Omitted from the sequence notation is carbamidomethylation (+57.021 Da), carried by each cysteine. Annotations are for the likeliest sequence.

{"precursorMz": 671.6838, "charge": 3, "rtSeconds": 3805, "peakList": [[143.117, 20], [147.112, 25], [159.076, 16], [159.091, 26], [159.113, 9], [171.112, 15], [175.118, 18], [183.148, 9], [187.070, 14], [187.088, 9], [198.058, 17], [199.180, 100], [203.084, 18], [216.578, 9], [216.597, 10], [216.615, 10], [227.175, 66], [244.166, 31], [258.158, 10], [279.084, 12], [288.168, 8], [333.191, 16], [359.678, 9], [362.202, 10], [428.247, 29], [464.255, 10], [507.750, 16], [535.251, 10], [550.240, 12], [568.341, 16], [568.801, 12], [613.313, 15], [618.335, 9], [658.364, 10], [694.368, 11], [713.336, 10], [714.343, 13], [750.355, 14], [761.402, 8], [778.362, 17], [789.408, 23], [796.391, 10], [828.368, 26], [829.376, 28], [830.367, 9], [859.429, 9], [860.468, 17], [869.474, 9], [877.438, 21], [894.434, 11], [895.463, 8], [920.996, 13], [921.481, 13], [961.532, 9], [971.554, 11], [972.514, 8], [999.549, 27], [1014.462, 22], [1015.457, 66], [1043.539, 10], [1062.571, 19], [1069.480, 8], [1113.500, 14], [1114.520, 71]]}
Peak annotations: 147.112 [y1+] | 333.191 [y2+] | 778.362 [y7+] | 877.438 [y8+] | 507.750 [y9++] | 658.364 [b5+] | 789.408 [b6+] | 999.549 [b8+] | 568.801 [b9++] | 618.335 [b10++] | 859.429 [y8-H2O+] | 159.091 [W immonium]
Top hit: QRYPIMPIHVEGSTAWK, probable, 90%
Modified residues: none | Formula: C92H141N25O24S | Bond coverage: 7 of 16

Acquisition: The sample was digested using trypsin. Precursors were fragmented using HCD; instrument: Q Exactive HF-X.